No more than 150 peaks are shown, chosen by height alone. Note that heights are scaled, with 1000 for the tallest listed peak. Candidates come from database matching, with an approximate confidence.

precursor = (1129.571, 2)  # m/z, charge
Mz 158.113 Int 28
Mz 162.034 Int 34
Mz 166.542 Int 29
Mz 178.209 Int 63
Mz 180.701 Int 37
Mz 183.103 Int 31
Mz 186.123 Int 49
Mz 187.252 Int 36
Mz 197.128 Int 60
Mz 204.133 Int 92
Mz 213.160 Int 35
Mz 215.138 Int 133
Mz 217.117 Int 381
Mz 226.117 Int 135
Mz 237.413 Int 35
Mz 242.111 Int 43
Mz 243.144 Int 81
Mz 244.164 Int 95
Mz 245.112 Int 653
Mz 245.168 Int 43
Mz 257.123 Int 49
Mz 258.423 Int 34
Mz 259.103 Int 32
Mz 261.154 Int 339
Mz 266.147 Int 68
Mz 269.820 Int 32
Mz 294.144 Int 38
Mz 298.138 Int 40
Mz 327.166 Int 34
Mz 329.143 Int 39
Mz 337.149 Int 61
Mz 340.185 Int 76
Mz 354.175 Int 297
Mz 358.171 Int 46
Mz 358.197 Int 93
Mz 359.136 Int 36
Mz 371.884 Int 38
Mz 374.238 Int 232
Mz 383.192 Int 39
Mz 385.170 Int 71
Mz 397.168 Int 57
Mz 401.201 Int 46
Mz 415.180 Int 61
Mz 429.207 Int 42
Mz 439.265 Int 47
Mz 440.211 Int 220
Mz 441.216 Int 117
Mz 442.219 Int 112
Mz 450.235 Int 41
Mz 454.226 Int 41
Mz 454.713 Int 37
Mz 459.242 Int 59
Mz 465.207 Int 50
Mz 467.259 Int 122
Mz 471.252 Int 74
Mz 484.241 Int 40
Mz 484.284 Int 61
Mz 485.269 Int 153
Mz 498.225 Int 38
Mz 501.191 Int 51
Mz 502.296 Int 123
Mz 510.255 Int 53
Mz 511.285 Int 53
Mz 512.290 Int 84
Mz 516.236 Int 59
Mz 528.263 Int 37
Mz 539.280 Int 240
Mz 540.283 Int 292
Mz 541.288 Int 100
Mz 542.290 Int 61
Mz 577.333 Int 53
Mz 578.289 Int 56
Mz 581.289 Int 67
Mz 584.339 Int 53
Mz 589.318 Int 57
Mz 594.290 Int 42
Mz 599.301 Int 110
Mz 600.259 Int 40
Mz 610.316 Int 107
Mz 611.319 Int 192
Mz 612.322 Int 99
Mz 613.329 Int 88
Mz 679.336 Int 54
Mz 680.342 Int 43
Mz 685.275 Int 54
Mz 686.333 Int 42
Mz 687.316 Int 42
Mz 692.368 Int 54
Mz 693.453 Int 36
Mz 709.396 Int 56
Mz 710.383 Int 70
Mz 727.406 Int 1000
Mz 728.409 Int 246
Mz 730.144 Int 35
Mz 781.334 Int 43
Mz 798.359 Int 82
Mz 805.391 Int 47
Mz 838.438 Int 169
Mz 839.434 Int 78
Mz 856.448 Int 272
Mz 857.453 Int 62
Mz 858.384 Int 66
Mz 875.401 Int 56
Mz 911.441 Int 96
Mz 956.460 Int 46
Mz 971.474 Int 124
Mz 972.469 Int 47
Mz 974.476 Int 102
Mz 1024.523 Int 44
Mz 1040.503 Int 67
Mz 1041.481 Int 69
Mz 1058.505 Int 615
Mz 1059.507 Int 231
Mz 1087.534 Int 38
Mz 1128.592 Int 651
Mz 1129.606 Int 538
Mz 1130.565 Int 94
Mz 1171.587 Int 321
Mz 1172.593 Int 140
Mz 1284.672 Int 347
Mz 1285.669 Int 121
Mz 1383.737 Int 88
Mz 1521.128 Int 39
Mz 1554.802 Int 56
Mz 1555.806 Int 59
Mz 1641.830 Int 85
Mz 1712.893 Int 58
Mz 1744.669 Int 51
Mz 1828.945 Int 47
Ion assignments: 186.123 (y2-H2O) | 197.128 (internal IT-H2O) | 204.133 (y2) | 213.160 (internal VL) | 215.138 (internal IT) | 217.117 (a2) | 226.117 (internal PQ) | 243.144 (y3-H2O) | 245.112 (b2) | 257.123 (internal QQ) | 259.103 (internal SGN) | 261.154 (y3) | 340.185 (b3-H2O) | 354.175 (internal PQQ) | 358.171 (internal SGNV) | 358.197 (b3) | 374.238 (y4) | 459.242 (b4) | 467.259 (internal PQQL) | 485.269 (y5-NH3) | 502.296 (y5) | 528.263 (b5-H2O) | 599.301 (b6-H2O) | 686.333 (b7-H2O) | 692.368 (y13++) | 710.383 (y7-NH3) | 727.406 (y7) | 728.409 (y7 13C) | 838.438 (y8-H2O) | 856.448 (y8) | 857.453 (y8 13C) | 858.384 (b9-NH3) | 875.401 (b9) | 956.460 (b10-H2O) | 971.474 (y9) | 974.476 (b10) | 1040.503 (y10-H2O) | 1041.481 (y10-NH3) | 1058.505 (y10) | 1059.507 (y10 13C) | 1171.587 (y11) | 1172.593 (y11 13C) | 1284.672 (y12) | 1285.669 (y12 13C) | 1383.737 (y13) | 1554.802 (y15) | 1555.806 (y15 13C) | 1641.830 (y16)
Sequence: TE[Methyl]ITSASGNVLISDEPQQLGGK
Chance of being right: 0.90
Close rivals: none found
Modified residues: methylation on E2
Monoisotopic mass: 2257.1438 Da
Intensity explained: 56%
Cleavages seen: 16 of 21
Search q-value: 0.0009
Taxon: Flavobacterium johnsoniae
Observed mass: 2257.127 Da
Stretches of unproven order: T1-E2, S5-A6, G8-N9, P16-Q17, G21-K22

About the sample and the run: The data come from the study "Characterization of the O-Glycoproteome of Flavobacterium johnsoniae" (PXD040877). Organism of origin: Flavobacterium johnsoniae UW101. Conditions of this sample: strain: UW101; material: soluble fraction; extract: SDS-PAGE gel bands, trypsin digest. Proteolytic enzyme: trypsin. Data acquired on Orbitrap Fusion Lumos.